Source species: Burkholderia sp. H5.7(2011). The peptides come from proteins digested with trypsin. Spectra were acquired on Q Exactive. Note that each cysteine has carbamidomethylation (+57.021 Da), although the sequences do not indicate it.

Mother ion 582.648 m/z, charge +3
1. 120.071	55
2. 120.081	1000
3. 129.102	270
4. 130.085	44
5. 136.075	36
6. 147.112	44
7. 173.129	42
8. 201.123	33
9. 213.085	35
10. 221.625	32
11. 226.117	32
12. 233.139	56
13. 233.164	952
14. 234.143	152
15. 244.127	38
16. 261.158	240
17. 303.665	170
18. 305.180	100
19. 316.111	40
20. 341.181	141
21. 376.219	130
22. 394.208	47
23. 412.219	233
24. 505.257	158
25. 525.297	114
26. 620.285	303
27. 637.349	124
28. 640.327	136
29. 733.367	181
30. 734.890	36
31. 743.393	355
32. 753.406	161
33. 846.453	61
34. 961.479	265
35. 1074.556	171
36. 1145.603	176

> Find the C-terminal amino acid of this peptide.
Lysine [K].

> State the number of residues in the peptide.
Peptide length = 16 residues.

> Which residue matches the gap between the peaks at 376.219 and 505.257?
The separation is 129.038, consistent with glutamate (E) at residue mass 129.043.

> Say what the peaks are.
y1 at 147.112 | y2 at 234.143 | y3 at 305.180 | y4 at 376.219 | y5 at 505.257 | y6 at 620.285 | y7 at 733.367 | y8 at 846.453 | y9 at 961.479 | y10 at 1074.556 | y11 at 1145.603 | y12^2+ at 637.349 | y14^2+ at 743.393 | b2 at 261.158 | y1-H2O at 129.102 | y1-NH3 at 130.085 | y5-H2O^2+ at 244.127 | a2 at 233.164 | int(PD) at 213.085 | int(DEA) at 316.111 | int(PDK) at 341.181 | int(PDKA) at 412.219 | int(PDKAI) at 525.297 | int(PDKAID) at 640.327 | immonium F at 120.081

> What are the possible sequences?
FLPDKAIDLIDEAASK - 99%